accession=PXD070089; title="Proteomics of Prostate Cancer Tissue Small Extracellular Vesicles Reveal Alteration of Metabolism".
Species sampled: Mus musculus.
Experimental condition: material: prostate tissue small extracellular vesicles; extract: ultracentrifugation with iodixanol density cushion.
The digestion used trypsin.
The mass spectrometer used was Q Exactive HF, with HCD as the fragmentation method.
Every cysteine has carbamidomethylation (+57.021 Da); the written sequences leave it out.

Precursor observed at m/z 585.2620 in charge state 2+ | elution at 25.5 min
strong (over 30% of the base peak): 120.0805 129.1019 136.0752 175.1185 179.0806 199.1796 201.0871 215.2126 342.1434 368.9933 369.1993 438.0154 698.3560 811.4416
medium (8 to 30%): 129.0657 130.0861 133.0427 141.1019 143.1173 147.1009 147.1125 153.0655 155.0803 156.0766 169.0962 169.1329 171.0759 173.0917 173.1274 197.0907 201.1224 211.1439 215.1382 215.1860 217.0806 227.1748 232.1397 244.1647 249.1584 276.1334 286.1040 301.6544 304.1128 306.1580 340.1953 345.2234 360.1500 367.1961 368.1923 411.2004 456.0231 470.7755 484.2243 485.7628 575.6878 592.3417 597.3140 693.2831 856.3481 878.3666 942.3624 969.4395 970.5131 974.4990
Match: AELYEEEMR - favoured
Assignments:
* 136.0752 = Y immonium
* 175.1185 = y1+
* 201.0871 = b2+
* 173.0917 = a2+
* 856.3481 = y6+
* 693.2831 = y5+
* 306.1580 = y2+
* 969.4395 = y7+